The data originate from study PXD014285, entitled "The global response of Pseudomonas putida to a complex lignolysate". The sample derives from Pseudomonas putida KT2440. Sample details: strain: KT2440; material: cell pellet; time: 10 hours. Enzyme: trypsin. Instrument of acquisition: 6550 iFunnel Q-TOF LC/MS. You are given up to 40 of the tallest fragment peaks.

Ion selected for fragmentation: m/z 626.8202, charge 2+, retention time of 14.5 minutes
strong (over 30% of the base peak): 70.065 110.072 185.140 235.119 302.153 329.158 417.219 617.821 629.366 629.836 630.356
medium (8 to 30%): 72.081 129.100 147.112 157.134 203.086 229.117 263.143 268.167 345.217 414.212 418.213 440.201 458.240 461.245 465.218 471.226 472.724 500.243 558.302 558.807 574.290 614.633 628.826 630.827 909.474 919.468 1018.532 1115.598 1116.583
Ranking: {"HPVSPWGFPTK": "almost certain"}
Calculated monoisotopic mass: 1251.6400 Da
Mass error: -11.3 ppm
Intensity explained: 38%
From protein: Large ribosomal subunit protein uL2 (rplB, Q88QN2)
Position in protein: 245-255
Species: Pseudomonas putida
Residues the ladder does not order: S4-F8, P9-T10
Peak annotations: y1 +K 147.112; y3 +PT 345.217; y8 919.468; y9 +V 1018.532; y10 +P 1115.598; y10^2+ 558.302; b2 +HP 235.119; p-H2O^2+ 617.821; int. GFP 302.153; imm. P 70.065; imm. V 72.081; imm. H 110.072; y10^2+ iso1 558.807